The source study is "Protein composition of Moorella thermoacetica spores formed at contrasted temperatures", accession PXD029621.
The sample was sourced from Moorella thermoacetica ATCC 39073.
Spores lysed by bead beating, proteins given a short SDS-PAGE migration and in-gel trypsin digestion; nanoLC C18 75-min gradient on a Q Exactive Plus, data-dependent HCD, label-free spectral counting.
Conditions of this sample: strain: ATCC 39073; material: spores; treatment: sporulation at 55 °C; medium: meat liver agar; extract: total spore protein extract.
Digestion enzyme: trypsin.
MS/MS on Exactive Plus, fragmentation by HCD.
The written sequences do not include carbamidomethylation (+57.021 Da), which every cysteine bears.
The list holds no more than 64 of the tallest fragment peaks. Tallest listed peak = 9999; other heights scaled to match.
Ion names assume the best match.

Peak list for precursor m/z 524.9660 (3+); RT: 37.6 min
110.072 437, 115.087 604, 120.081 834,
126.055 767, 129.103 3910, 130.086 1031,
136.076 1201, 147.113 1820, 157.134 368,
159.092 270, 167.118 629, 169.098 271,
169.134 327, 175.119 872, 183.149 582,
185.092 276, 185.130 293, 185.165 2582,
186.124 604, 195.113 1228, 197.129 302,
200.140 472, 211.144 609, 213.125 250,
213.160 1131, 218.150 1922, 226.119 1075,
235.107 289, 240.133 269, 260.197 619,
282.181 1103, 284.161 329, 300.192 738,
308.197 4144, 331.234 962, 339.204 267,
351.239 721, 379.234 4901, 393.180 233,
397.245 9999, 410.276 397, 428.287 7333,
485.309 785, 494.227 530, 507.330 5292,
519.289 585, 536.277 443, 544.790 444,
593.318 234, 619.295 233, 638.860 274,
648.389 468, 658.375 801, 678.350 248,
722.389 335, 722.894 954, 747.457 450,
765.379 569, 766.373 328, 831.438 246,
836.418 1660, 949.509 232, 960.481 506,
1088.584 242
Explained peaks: 147.11 y1 | 260.20 y2 | 485.31 y4 | 658.38 y11²⁺ | 722.89 y12²⁺ | 1088.58 b9 | 544.79 b9²⁺ | 593.32 b10²⁺ | 129.10 y1-H2O | 130.09 y1-NH3 | 240.13 b2-H2O | 536.28 b9-NH3²⁺ | 519.29 precursor-NH3³⁺ | 136.08 immonium Y
Match: KESN(deam)RPVYIPQIK
Certainty: 0.45
Observed mass: 1571.876 Da